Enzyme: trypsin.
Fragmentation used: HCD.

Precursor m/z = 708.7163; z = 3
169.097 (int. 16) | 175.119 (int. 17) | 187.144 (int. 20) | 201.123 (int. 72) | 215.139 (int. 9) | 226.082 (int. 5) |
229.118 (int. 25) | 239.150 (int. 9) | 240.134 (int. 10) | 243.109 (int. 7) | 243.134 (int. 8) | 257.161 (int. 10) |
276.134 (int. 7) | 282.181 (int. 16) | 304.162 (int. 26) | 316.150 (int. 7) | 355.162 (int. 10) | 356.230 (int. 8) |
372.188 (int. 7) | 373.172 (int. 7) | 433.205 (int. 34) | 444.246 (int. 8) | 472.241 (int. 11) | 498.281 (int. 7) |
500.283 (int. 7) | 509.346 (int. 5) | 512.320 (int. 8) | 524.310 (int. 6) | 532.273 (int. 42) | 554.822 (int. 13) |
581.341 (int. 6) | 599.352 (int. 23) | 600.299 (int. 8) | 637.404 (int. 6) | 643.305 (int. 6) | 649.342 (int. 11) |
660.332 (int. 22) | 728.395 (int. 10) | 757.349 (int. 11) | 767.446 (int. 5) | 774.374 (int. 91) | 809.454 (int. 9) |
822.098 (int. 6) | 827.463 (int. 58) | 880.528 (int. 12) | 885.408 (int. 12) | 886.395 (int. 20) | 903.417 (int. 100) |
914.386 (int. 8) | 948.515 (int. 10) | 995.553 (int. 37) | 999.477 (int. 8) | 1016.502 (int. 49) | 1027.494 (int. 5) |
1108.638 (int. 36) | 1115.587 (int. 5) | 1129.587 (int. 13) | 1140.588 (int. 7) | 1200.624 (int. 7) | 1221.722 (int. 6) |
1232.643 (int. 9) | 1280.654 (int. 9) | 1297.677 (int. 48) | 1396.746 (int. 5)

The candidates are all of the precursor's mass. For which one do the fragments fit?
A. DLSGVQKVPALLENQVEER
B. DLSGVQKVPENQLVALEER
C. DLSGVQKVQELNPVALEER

A, DLSGVQKVPALLENQVEER.

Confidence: 0.99
Identified fragments: 169.097 internal-PA; 175.119 y1; 201.123 a2; 215.139 internal-LE-CO; 229.118 b2; 243.109 internal-NQ; 243.134 internal-LE; 257.161 internal-QK; 282.181 internal-PAL; 304.162 y2; 316.150 b3; 355.162 b4-H2O; 356.230 internal-VQK; 372.188 internal-SGVQ; 373.172 b4; 433.205 y3; 444.246 a5; 472.241 b5; 498.281 b10++; 524.310 internal-PALLE; 532.273 y4; 554.822 b11++; 600.299 b6; 643.305 y5-NH3; 649.342 y11++; 660.332 y5; 728.395 b7; 757.349 y6-NH3; 774.374 y6; 809.454 b8-H2O; 827.463 b8; 885.408 y7-H2O; 886.395 y7-NH3; 903.417 y7; 948.515 y17++; 995.553 b10; 999.477 y8-NH3; 1016.502 y8; 1108.638 b11; 1129.587 y9; 1200.624 y10; 1221.722 b12; 1280.654 y11-NH3; 1297.677 y11; 1396.746 y12